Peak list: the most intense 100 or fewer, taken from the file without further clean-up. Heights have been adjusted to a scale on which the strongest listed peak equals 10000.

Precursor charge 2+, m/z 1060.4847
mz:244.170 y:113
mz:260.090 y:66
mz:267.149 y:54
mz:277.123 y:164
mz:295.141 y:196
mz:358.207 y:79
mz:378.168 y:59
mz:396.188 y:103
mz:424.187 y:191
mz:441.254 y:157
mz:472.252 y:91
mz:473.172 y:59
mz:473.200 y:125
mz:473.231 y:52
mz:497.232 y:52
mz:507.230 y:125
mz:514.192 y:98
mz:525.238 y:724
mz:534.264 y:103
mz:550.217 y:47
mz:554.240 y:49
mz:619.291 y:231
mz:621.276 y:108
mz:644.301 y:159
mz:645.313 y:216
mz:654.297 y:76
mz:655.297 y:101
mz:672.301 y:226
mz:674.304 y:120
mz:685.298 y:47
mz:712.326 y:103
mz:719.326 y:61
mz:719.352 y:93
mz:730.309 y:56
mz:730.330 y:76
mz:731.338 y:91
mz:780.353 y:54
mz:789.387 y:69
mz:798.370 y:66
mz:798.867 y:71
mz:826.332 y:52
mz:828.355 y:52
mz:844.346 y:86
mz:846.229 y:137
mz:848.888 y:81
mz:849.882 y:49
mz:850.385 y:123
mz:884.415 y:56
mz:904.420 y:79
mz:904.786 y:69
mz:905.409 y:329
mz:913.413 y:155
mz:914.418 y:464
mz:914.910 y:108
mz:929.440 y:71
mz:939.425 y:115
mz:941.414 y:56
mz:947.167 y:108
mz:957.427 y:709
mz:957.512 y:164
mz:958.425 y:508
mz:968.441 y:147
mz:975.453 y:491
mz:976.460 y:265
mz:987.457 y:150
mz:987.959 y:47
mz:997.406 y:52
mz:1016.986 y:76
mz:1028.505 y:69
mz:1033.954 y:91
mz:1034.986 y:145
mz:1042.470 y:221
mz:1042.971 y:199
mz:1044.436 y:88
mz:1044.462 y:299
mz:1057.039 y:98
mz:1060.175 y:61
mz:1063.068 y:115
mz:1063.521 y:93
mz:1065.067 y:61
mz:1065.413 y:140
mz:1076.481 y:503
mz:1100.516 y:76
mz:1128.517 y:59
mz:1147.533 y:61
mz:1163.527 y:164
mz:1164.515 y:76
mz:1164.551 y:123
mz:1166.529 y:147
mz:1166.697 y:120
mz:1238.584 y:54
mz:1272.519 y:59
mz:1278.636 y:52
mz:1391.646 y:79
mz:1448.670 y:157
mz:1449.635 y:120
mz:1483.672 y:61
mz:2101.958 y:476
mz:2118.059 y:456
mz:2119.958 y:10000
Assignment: no reliable match
Observed mass: 2118.955 Da

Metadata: Peptides were produced with trypsin as the protease. The measurements were made on timsTOF Pro.